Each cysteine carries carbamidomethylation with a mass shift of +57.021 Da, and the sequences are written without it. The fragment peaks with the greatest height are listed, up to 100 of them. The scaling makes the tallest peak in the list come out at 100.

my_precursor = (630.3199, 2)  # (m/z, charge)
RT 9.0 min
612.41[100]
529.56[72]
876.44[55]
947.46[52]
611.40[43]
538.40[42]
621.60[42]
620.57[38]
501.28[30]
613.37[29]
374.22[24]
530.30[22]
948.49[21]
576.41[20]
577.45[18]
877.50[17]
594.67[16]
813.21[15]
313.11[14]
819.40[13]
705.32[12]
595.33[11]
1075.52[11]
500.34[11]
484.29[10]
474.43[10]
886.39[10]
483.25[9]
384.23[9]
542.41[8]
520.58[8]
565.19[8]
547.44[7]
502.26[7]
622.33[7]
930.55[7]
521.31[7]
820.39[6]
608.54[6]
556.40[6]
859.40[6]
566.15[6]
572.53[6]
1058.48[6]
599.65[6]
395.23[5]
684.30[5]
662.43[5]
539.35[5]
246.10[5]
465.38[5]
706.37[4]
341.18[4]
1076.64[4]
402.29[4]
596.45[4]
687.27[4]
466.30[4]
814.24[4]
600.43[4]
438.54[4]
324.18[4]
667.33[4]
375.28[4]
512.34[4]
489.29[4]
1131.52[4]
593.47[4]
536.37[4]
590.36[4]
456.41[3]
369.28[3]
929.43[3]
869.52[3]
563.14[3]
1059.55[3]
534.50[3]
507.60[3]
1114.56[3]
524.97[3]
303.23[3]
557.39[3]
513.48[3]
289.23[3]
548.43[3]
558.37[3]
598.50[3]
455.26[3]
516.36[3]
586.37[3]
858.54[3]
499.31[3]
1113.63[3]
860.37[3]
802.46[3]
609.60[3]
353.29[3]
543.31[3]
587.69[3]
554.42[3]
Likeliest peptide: ALQAGNESDARK
Reliability: firm
Modified residues: none
Monoisotopic mass: 1258.6266 Da
Matched intensity: 39%
Backbone bonds with an ion: 11 of 11
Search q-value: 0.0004
Taxon: Bacillus subtilis
Precursor neutral mass: 1258.625 Da
Identified fragments:
| m/z | ion |
|---|---|
| 303.23 | y2 |
| 313.11 | b3 |
| 374.22 | y3 |
| 375.28 | y3 isotope |
| 384.23 | b4 |
| 474.43 | y9 2+ |
| 489.29 | y4 |
| 538.40 | y10 2+ |
| 576.41 | y5 |
| 594.67 | y11 2+ |
| 621.60 | parent-H2O 2+ |
| 667.33 | b7-NH3 |
| 684.30 | b7 |
| 705.32 | y6 |
| 706.37 | y6 isotope |
| 819.40 | y7 |
| 820.39 | y7 isotope |
| 859.40 | y8-NH3 |
| 860.37 | y8-NH3 isotope |
| 876.44 | y8 |
| 877.50 | y8 isotope |
| 886.39 | b9 |
| 947.46 | y9 |
| 948.49 | y9 isotope |
| 1058.48 | y10-NH3 |
| 1059.55 | y10-NH3 isotope |
| 1075.52 | y10 |
| 1076.64 | y10 isotope |
| 1113.63 | b11 |

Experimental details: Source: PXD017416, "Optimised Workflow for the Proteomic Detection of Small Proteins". Sample source (organism): Bacillus subtilis subsp. subtilis str. 168. Conditions of this sample: strain: 168 trp+; material: cells (intracellular proteins); extract: Lys-C digest; method: LTQ Orbitrap Elite, CID. Acquired with CID fragmentation. Fragment tolerance: 0.5 m/z.